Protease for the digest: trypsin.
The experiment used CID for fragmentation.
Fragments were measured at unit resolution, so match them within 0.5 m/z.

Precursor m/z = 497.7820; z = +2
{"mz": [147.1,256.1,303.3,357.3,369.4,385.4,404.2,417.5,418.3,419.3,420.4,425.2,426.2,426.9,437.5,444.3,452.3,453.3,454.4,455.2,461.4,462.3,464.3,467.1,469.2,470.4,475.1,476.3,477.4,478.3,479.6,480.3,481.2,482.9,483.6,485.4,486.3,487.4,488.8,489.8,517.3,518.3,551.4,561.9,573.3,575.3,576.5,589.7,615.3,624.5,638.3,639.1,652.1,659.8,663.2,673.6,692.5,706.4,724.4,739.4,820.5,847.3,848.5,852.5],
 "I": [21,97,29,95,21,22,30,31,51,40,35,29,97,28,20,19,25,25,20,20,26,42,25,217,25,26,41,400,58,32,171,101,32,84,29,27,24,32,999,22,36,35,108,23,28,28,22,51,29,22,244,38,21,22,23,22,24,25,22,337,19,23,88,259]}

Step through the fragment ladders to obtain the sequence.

Precursor m/z 497.7820 at 2+ works out to 993.549 Da neutral mass.

y-ion series, C-terminus onward, starting at 19.018 (water plus a proton):
y1 147.1: +128.1 = K/Q
y? 303.3: +156.2 = a gap that could be R, or G + V
y? 404.2: +100.9 = T
y? 551.4: +147.2 = F
y? 638.3: +86.9 = S
y? 739.4: +101.1 = T
y? 852.5: +113.1 = L/I
From the last y ion to the intact peptide (MH+): 142.1 = tentatively A + A

The b series goes from the N-terminus, and its starting value is a proton (1.007):
b2 256.1: +255.1 = a gap that could be R + V
b3 357.3: +101.2 = T
b4 444.3: +87.0 = S
b6 692.5: +248.2 = a gap that could be F + T, or M(+15.99) + T
b? 848.5: +156.0 = a gap that could be R, or G + V
Difference between MH+ less water and the last b ion: 128.0 = K/Q

Putting the steps together: [142.1]LTSFT[156.0](K/Q). This is not a full sequence. L is written for L/I.

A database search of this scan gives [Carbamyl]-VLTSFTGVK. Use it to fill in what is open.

142.1 = [Carbamyl]-V (calculated 142.074)
156.0 = GV (calculated 156.090)
Whole peptide: calculated 993.549 Da, measured 993.549.

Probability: 90%
Annotation:
147.1  y1
256.1  b2
303.3  y3
357.3  b3
404.2  y4
426.2  b4-H2O
444.3  b4
488.8  parent-H2O++
551.4  y5
573.3  b5-H2O
638.3  y6
692.5  b6
739.4  y7
820.5  a8
848.5  b8
852.5  y8